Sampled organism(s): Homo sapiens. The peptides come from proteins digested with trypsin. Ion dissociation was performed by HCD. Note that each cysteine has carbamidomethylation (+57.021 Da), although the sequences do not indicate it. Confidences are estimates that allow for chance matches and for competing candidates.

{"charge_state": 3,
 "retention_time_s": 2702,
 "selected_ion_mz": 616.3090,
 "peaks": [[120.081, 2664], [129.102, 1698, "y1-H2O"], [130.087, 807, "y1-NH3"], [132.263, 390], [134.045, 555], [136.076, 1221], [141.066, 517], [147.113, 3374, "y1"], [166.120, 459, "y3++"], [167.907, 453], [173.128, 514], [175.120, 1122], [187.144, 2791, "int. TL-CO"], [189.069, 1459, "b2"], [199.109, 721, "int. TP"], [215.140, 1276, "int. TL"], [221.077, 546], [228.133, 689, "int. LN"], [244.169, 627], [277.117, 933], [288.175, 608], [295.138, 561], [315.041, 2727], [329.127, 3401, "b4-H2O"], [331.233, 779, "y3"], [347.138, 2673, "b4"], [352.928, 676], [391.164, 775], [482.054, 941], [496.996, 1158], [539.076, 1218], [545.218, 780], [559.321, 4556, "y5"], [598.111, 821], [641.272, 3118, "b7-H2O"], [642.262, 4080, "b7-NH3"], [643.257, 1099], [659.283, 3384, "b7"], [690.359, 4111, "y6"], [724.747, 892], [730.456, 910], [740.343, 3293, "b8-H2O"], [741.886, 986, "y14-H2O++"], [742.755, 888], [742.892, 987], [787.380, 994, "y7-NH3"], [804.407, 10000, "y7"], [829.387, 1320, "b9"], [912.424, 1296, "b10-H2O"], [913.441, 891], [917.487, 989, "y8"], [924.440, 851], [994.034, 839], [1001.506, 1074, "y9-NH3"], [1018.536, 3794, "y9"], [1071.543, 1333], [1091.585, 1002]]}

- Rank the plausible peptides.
  MGGTPTNVATLNMNNALK, probability 0.99

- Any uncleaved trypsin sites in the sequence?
  There are none.